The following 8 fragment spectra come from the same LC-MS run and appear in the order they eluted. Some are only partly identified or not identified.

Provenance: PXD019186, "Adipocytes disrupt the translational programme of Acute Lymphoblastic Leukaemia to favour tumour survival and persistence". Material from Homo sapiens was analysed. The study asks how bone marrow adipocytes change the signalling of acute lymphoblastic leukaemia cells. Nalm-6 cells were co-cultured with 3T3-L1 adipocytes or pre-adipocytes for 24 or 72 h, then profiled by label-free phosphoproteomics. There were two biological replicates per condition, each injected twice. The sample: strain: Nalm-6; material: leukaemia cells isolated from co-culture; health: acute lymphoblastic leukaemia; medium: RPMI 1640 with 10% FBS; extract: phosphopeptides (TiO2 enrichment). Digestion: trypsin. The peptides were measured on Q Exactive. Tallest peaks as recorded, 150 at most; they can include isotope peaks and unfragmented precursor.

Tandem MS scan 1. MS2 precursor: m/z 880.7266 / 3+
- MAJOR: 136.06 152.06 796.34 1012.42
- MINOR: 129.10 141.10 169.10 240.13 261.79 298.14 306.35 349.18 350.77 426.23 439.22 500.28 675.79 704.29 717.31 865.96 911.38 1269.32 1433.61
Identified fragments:
1012.42 → y_10
796.34 → y_8
298.14 → b_3
426.23 → b_4
675.79 → y_14-98(2+)
349.18 → y_3
911.38 → y_9
169.10 → b_2
141.10 → a_2
Ranking:
#1 PAEKPAETPVATS(ph)PTATDSTSGDSSR: 0.60
#2 PAEKPAET(ph)PVATSPTATDSTSGDSSR: 0.20
Localization is not certain.

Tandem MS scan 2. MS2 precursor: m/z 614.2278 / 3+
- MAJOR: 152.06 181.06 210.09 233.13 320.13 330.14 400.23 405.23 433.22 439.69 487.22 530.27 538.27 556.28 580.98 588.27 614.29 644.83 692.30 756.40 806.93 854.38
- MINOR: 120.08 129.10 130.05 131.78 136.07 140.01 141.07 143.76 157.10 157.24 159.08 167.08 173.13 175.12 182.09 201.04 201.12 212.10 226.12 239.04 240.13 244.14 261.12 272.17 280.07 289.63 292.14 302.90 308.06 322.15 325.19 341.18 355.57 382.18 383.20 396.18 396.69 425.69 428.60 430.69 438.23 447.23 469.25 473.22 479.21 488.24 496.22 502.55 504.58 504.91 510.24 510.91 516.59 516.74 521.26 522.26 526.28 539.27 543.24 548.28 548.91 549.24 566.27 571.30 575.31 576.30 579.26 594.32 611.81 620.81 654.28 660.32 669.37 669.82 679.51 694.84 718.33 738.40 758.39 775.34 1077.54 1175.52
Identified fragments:
400.23 → y_3
588.27 → y_10(2+)
756.40 → y_7-98
854.38 → y_7
556.28 → y_5-98
487.22 → y_8-18(2+)
175.12 → y_1
718.33 → y_12(2+)
1175.52 → y_10
1077.54 → y_10-98
496.22 → y_8(2+)
579.26 → y_10-18(2+)
308.06 → b_3-98
141.07 → b_2-98
620.81 → y_11-98(2+)
669.37 → y_6-98
447.23 → y_8-98(2+)
140.01 → a_1
522.26 → internal PSHSL
469.25 → y_4-98
239.04 → b_2
322.15 → internal PSH
383.20 → y_3-17
Ranking:
#1 S(ph)AS(ph)PYPSHSLSS(ph)PQR: 0.90
#2 S(ph)AS(ph)PYPSHSLS(ph)SPQR: 0.05
Localization is not certain.
Explained intensity: 28%
Cleavages seen: 7 of 14
From protein: Zinc finger CCCH domain-containing protein 13 (ZC3H13, Q5T200)
Residues: 370-384

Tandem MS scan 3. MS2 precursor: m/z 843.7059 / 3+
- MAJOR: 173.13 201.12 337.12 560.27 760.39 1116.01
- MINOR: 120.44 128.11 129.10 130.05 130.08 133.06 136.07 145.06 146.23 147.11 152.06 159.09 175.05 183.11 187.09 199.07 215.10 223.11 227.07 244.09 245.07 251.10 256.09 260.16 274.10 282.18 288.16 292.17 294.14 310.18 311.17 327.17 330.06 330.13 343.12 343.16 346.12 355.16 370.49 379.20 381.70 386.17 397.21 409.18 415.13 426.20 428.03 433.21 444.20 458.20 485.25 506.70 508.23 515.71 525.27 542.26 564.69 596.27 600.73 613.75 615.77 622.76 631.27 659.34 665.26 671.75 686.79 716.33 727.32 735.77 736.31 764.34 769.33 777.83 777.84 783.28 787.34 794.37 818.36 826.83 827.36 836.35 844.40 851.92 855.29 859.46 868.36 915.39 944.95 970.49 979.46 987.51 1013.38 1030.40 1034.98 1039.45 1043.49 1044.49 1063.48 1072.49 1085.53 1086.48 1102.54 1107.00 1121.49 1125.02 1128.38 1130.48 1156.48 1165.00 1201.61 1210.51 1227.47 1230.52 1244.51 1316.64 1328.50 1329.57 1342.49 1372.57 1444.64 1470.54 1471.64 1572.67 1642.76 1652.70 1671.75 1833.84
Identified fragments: no assignments
Ranking: no peptide assigned

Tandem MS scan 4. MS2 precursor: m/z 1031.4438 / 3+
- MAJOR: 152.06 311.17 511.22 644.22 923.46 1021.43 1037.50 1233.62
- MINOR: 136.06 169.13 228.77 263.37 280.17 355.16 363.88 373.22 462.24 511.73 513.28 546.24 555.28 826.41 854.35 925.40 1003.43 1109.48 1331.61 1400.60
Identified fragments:
1021.43 → y_9
923.46 → y_9-98
511.22 → y_9(2+)
1233.62 → y_12-98
311.17 → internal PVN
644.22 → b_6
1037.50 → y_10-98
355.16 → internal QEP
546.24 → b_6-98
1331.61 → y_12
925.40 → b_9
826.41 → y_8-98
1109.48 → b_11-98
511.73 → y_9(2+) iso1
462.24 → y_9-98(2+)
373.22 → y_3
854.35 → b_8
1003.43 → y_9-18
513.28 → y_5-98
Ranking:
#1 HGGS(ph)PQPLATT(ph)PLSQEPVNPPSEAS(ph)PTR: 0.60
#2 HGGS(ph)PQPLATTPLS(ph)QEPVNPPSEAS(ph)PTR: 0.15
#3 HGGS(ph)PQPLAT(ph)TPLSQEPVNPPSEAS(ph)PTR: 0.15
Localization is not certain.
From protein: Serine/arginine repetitive matrix protein 2 (SRRM2, Q9UQ35)
Residues: 374-401

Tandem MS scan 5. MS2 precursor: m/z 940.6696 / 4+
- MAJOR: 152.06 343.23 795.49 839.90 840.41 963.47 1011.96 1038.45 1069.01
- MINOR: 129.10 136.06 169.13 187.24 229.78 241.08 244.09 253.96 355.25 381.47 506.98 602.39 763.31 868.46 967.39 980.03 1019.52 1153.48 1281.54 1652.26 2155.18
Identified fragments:
1011.96 → y_17(2+)
795.49 → y_7
343.23 → y_3
1038.45 → b_9
763.31 → b_13(2+)
967.39 → b_8
244.09 → internal NE
1019.52 → y_18-98(2+)
1281.54 → b_11
129.10 → y_1-18
Ranking:
#1 LEEHAEEEANEEDVLGDETEEEET(ph)KPIELPVK: 0.45
#2 LEEHAEEEANEEDVLGDET(ph)EEEETKPIELPVK: 0.45
Localization is not certain.
From protein: SAP domain-containing ribonucleoprotein (SARNP, P82979)
Residues: 42-73

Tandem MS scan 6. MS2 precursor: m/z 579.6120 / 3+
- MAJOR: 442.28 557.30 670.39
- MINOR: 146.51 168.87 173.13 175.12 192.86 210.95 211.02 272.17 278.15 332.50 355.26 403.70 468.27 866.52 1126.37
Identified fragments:
557.30 → y_5
670.39 → y_6
442.28 → y_4
272.17 → y_2
866.52 → y_8
468.27 → y_9-98(2+)
175.12 → y_1
Ranking:
#1 SSNQSISS(ph)PVLDAVPR: 0.65
#2 SSNQS(ph)ISSPVLDAVPR: 0.05
#3 SS(ph)NQSISSPVLDAVPR: 0.05
#4 S(ph)SNQSISSPVLDAVPR: 0.05
Localization is not certain.
From protein: Serine/arginine repetitive matrix protein 2 (SRRM2, Q9UQ35)
Residues: 1397-1412

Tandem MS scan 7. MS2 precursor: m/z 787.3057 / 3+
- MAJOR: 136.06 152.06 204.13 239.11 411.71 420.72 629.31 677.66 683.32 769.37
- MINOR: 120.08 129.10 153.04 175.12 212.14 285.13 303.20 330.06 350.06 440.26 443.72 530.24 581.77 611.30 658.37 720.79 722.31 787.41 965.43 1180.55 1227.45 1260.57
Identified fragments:
204.13 → y_2
239.11 → b_2
629.31 → b_6
769.37 → b_8-98
440.26 → y_4
303.20 → y_3
611.30 → b_6-18
658.37 → y_6
129.10 → y_1-18
530.24 → b_5
120.08 → immonium F
Ranking:
#1 HTFSGVAS(ph)VES(ph)SS(ph)GEAFHVGK: 0.25
#2 HTFSGVASVES(ph)S(ph)S(ph)GEAFHVGK: 0.25
#3 HTFSGVAS(ph)VES(ph)S(ph)SGEAFHVGK: 0.20
#4 HTFSGVAS(ph)VESS(ph)S(ph)GEAFHVGK: 0.15
Localization is not certain.
From protein: Alpha-2-HS-glycoprotein (AHSG, P12763)
Residues: 313-333

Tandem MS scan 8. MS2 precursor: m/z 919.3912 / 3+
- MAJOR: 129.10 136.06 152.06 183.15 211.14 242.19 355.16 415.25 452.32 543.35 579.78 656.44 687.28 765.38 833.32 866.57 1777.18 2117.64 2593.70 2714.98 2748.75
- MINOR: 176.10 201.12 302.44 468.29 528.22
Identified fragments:
866.57 → y_8
833.32 → b_7
415.25 → y_4
452.32 → internal PILK
543.35 → y_5
656.44 → y_6
201.12 → y_2-18
Ranking:
#1 SKDEEEDEESDDADDT(ph)PILKPVSL: 0.40
#2 SKDEEEDEES(ph)DDADDTPILKPVSL: 0.20
Localization is not certain.